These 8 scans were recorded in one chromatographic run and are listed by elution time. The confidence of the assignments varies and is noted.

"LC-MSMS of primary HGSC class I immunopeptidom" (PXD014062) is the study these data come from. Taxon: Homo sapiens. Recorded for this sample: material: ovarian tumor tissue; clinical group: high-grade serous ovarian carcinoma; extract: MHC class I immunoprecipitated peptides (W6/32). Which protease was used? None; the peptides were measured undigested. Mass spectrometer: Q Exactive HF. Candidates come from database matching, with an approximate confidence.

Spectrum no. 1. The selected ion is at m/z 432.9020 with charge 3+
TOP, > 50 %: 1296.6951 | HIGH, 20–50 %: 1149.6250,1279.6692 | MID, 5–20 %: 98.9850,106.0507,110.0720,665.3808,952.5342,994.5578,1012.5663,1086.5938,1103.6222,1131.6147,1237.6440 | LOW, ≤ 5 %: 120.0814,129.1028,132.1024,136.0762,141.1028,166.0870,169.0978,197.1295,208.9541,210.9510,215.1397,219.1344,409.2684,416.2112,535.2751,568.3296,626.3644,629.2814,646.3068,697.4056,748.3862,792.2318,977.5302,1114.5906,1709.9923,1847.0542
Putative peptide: RLRPGEERHF [60%]; other [40%]
Explained peaks: 166.0870 -> y1 | 994.5578 -> b8 | 1131.6147 -> b9 | 409.2684 -> b3-NH3 | 977.5302 -> b8-NH3 | 1114.5906 -> b9-NH3 | 1103.6222 -> a9 | 1296.6951 -> parent | 110.0720 -> immonium H | 120.0814 -> immonium F

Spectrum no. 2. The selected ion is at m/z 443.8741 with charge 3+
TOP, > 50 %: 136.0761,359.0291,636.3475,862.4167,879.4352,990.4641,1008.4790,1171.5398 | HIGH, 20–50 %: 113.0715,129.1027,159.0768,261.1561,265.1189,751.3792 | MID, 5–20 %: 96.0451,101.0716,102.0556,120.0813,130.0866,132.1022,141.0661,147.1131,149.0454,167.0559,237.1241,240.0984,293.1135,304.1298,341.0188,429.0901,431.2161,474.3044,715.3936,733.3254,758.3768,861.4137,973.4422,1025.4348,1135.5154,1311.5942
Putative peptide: GTYEQDGRFEK [99%]
Modifications: none; Formula: C57H84N16O21; Monoisotopic mass: 1328.5997 Da; Matched intensity: 65%; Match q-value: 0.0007
Explained peaks: 147.1131 -> y1 | 636.3475 -> y5 | 751.3792 -> y6 | 879.4352 -> y7 | 1008.4790 -> y8 | 1171.5398 -> y9 | 159.0768 -> b2 | 129.1027 -> y1-H2O | 130.0866 -> y1-NH3 | 431.2161 -> y7-H2O²⁺ | 990.4641 -> y8-H2O | 141.0661 -> b2-H2O | 304.1298 -> b3-H2O | 237.1241 -> internal TY-CO | 265.1189 -> internal TY | 293.1135 -> internal YE | 101.0716 -> immonium Q | 102.0556 -> immonium E | 120.0813 -> immonium F | 136.0761 -> immonium Y

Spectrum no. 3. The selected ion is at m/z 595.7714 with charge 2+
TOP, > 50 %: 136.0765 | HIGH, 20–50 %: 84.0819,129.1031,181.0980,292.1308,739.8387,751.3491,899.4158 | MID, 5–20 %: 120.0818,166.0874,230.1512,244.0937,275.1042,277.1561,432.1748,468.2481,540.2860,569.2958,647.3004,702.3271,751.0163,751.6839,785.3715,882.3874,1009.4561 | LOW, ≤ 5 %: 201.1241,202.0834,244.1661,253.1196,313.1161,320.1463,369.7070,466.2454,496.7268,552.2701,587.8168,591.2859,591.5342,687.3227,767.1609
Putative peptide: YQNSETKSSF [99%]
Modifications: none; Formula: C51H75N13O20; Monoisotopic mass: 1189.5251 Da; Matched intensity: 58%; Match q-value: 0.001
Explained peaks: 166.0874 -> y1 | 253.1196 -> y2 | 468.2481 -> y4 | 569.2958 -> y5 | 785.3715 -> y7 | 899.4158 -> y8 | 292.1308 -> b2 | 552.2701 -> y5-NH3 | 882.3874 -> y8-NH3 | 1009.4561 -> y9-H2O | 275.1042 -> b2-NH3 | 202.0834 -> internal NS | 230.1512 -> internal TK | 432.1748 -> internal NSET | 84.0819 -> immonium K-NH3 | 120.0818 -> immonium F | 136.0765 -> immonium Y

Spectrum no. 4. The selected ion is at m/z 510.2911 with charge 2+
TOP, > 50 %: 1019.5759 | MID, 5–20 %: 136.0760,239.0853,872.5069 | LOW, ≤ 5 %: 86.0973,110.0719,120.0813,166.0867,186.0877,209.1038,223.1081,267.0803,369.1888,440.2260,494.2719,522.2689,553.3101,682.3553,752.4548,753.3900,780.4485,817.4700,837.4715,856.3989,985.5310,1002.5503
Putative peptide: GQVRRSLGF [90%]
Modifications: none; Formula: C44H74N16O12; Monoisotopic mass: 1018.5672 Da; Matched intensity: 59%; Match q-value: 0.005
Explained peaks: 166.0867 -> y1 | 223.1081 -> y2 | 186.0877 -> b2 | 817.4700 -> y7-NH3 | 780.4485 -> b7-NH3 | 837.4715 -> b8-NH3 | 1019.5759 -> parent | 86.0973 -> immonium L/I | 120.0813 -> immonium F
Looks chimeric with: YCAEIAHNV [z=2] - 267.0803 -> b2 | 369.1888 -> y3 | 440.2260 -> y4 | 553.3101 -> y5 | 682.3553 -> y6 | 753.3900 -> y7 | 856.3989 -> y8

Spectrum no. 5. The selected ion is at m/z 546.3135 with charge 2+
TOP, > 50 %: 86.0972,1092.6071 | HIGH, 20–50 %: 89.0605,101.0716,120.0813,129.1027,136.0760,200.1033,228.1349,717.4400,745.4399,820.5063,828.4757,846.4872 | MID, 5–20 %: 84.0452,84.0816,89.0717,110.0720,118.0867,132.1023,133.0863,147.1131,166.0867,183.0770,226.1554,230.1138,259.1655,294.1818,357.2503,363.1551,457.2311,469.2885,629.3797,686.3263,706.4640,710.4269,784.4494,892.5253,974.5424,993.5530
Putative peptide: AQIRYLTQV [99%]
Modifications: none; Formula: C49H82N14O14; Monoisotopic mass: 1090.6135 Da; Matched intensity: 50%; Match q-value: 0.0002
Explained peaks: 118.0867 -> y1 | 892.5253 -> y7 | 200.1033 -> b2 | 469.2885 -> b4 | 745.4399 -> b6 | 846.4872 -> b7 | 974.5424 -> b8 | 228.1349 -> y2-H2O | 183.0770 -> b2-NH3 | 828.4757 -> b7-H2O | 717.4400 -> a6 | 84.0452 -> immonium Q-NH3 | 86.0972 -> immonium L/I | 101.0716 -> immonium Q | 136.0760 -> immonium Y

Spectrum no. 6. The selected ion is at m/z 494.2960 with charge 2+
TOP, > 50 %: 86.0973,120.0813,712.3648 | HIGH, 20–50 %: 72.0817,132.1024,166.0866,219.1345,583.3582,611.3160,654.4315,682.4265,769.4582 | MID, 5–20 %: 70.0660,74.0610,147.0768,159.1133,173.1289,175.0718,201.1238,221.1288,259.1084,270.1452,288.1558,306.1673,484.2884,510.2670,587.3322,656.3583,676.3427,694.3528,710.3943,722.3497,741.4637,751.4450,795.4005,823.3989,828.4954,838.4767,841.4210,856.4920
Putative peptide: LVRDVVSSL [99%]
Modifications: none; Formula: C43H78N12O14; Monoisotopic mass: 986.5760 Da; Matched intensity: 54%; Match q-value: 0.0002
Explained peaks: 132.1024 -> y1 | 219.1345 -> y2 | 306.1673 -> y3 | 484.2884 -> b4 | 583.3582 -> b5 | 682.4265 -> b6 | 769.4582 -> b7 | 856.4920 -> b8 | 201.1238 -> y2-H2O | 288.1558 -> y3-H2O | 751.4450 -> b7-H2O | 838.4767 -> b8-H2O | 654.4315 -> a6 | 741.4637 -> a7 | 828.4954 -> a8 | 147.0768 -> internal SS-CO | 175.0718 -> internal SS | 72.0817 -> immonium V | 86.0973 -> immonium L/I

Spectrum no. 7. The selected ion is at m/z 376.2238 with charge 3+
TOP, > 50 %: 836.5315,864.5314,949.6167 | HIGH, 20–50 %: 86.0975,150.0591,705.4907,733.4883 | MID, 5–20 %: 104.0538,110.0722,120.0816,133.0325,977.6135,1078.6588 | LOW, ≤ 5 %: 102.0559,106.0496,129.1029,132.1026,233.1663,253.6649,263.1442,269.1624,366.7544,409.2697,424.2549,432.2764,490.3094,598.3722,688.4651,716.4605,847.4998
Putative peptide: RLRPPIMIM [90%]
Modifications: none; Formula: C50H91N15O10S2; Monoisotopic mass: 1125.6515 Da; Matched intensity: 88%; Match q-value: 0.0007
Explained peaks: 150.0591 -> y1 | 263.1442 -> y2 | 733.4883 -> b6 | 864.5314 -> b7 | 977.6135 -> b8 | 409.2697 -> b3-NH3 | 253.6649 -> b4-NH3²⁺ | 716.4605 -> b6-NH3 | 847.4998 -> b7-NH3 | 424.2549 -> b7-NH3²⁺ | 705.4907 -> a6 | 836.5315 -> a7 | 949.6167 -> a8 | 86.0975 -> immonium L/I | 104.0538 -> immonium M

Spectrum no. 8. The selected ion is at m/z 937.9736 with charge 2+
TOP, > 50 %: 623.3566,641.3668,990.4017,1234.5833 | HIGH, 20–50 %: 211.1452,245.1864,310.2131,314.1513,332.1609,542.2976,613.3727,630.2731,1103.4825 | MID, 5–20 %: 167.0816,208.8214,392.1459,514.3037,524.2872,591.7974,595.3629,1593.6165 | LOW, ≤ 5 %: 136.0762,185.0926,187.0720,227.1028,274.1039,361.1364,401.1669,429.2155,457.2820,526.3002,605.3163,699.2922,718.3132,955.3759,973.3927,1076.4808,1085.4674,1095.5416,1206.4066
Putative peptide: PSFPLVPESSSAASSGELL [90%]
Modifications: none; Formula: C83H131N19O30; Monoisotopic mass: 1873.9309 Da; Matched intensity: 73%; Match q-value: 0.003
Explained peaks: 245.1864 -> y2 | 605.3163 -> y6 | 1234.5833 -> y13 | 185.0926 -> b2 | 332.1609 -> b3 | 429.2155 -> b4 | 542.2976 -> b5 | 641.3668 -> b6 | 167.0816 -> b2-H2O | 314.1513 -> b3-H2O | 524.2872 -> b5-H2O | 623.3566 -> b6-H2O | 514.3037 -> a5 | 613.3727 -> a6 | 187.0720 -> internal GE | 211.1452 -> internal PL | 227.1028 -> internal PE | 274.1039 -> internal SGE | 310.2131 -> internal PLV | 361.1364 -> internal SSGE | 401.1669 -> internal PESS | 457.2820 -> internal FPLV